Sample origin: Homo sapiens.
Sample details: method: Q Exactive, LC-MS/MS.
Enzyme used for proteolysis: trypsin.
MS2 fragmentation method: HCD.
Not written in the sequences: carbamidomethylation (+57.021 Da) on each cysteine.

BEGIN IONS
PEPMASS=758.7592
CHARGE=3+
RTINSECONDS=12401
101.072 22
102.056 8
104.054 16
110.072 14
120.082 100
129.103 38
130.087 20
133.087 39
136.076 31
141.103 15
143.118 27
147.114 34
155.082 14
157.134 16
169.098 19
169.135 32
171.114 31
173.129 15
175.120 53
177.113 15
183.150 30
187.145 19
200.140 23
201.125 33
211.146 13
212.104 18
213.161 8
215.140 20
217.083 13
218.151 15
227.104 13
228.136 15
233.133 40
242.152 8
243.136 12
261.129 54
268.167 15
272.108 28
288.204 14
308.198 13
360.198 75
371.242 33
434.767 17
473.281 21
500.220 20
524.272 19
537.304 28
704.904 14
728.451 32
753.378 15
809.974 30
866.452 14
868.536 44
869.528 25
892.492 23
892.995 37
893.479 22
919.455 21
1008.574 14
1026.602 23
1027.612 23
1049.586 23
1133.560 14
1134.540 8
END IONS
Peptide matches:
1. M[+15.9949]IVLPPLTDQTGTQLIFTAAK - 90%
Formula: C103H172N24O31S
Monoisotopic mass: 2273.2341 Da
Mass error: +9.5 ppm
Matched intensity: 39%
Backbone bonds with an ion: 6 of 20
Protein match: Protein unc-13 homolog B (UNC13B, O14795)
Residues: 1307-1327
Taxon: Homo sapiens
Neutral mass: 2273.256 Da
Stretches of unproven order: M1-I2, P5-I16, F17-A19
Fragment assignments:
ion	m/z
imm. Q	101.072
imm. M	104.054
imm. F	120.082
y_1-H2O	129.103
y_1-NH3	130.087
y_1	147.114
y_2-H2O	200.140
y_2-NH3	201.125
y_2	218.151
a_2	233.133
b_2	261.129
internal LPP	308.198
b_3	360.198
b_4	473.281
internal PPLTD	524.272
y_5	537.304
y_17-H2O++	892.492
y_17-H2O++ iso1	892.995